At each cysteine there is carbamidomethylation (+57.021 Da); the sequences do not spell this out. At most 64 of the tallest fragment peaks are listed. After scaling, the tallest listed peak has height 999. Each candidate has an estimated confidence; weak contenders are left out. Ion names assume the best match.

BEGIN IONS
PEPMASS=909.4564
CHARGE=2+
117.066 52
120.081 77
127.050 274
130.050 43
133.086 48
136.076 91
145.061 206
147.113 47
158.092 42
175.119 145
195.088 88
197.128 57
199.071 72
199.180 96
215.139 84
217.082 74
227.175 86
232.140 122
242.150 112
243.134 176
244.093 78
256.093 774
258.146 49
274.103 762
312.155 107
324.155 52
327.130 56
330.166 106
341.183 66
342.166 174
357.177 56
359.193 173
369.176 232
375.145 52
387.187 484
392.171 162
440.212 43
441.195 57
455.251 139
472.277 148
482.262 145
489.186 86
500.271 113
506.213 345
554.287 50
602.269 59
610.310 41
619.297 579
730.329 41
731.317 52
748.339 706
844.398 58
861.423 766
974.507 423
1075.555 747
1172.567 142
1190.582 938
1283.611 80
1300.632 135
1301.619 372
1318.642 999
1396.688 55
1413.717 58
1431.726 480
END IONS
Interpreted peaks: 175.12: y1, 232.14: y2, 392.17: y3, 506.21: y4, 619.30: y5, 748.34: y6, 861.42: y7, 974.51: y8, 1075.56: y9, 1190.58: y10, 1318.64: y11, 1431.73: y12, 145.06: b2, 274.10: b3, 387.19: b4, 500.27: b5, 844.40: b8, 158.09: y1-NH3, 375.15: y3-NH3, 489.19: y4-NH3, 602.27: y5-NH3, 730.33: y6-H2O, 731.32: y6-NH3, 1172.57: y10-H2O, 1300.63: y11-H2O, 1301.62: y11-NH3, 1413.72: y12-H2O, 127.05: b2-H2O, 256.09: b3-H2O, 369.18: b4-H2O, 482.26: b5-H2O, 117.07: a2, 359.19: a4, 472.28: a5, 197.13: TL-H2O internal, 199.07: SE-H2O internal, 199.18: LL-CO internal, 215.14: TL internal, 217.08: SE internal, 227.18: LL internal, 242.15: LQ internal, 243.13: EL internal, 244.09: QD internal, 312.16: SEL-H2O internal, 330.17: SEL internal, 357.18: LQD internal
Shortlist:
1. GSELLQDTLLELNCGR [99%]
Calculated mass: 1816.8989 Da | Explained intensity: 91% | Bonds covered: 14 of 15 | Observed mass: 1816.898 Da | Peptide ends: one end was not made by the enzyme | Stretches of unproven order: G1-S2

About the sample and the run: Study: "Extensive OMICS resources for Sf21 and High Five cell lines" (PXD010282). Organisms in this study: Spodoptera frugiperda and Trichoplusia ni. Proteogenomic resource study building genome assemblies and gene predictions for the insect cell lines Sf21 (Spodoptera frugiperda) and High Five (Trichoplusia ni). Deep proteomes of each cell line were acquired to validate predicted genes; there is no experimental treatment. Sample conditions: strain: Sf21; material: cells; extract: tryptic peptides, high pH reversed-phase prefractionated; method: MaxQuant Andromeda peak list, HCD FTMS. Proteins were digested with trypsin. Fragments with a clear isotope pattern were recalculated as singly charged ions.